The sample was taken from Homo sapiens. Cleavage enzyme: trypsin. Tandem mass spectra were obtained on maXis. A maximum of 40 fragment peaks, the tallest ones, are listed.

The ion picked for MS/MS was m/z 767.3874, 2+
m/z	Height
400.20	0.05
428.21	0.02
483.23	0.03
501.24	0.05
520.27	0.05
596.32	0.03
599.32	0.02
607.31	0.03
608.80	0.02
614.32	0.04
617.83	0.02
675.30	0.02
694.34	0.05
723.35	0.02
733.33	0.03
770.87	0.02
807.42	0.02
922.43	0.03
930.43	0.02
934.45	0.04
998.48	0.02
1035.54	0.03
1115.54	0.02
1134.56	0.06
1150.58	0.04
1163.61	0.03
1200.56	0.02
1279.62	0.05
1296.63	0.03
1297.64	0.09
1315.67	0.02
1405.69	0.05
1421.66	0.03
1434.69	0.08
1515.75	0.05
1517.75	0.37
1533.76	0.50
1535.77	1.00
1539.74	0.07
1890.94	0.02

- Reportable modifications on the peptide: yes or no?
  Yes. Modification entry: carbamidomethylation on C6 and deamidation on N10.

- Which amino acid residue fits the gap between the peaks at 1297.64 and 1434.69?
  The residue mass of histidine (H) is 137.06, which matches the gap of 137.05.

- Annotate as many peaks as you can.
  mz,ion
1533.76,precursor
1297.64,y10
1434.69,y11
1134.56,y9
694.34,b11++
400.20,b3
501.24,b4
1279.62,y10-H2O
934.45,y7
483.23,b4-H2O
428.21,b7-H2O++

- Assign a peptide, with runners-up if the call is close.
  VHYTVC[+57.0215]IWRN[+0.9840]GK (85%)

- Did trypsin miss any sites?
  1, on the C-terminal side of R9.

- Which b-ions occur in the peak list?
  b3, b4 and b11.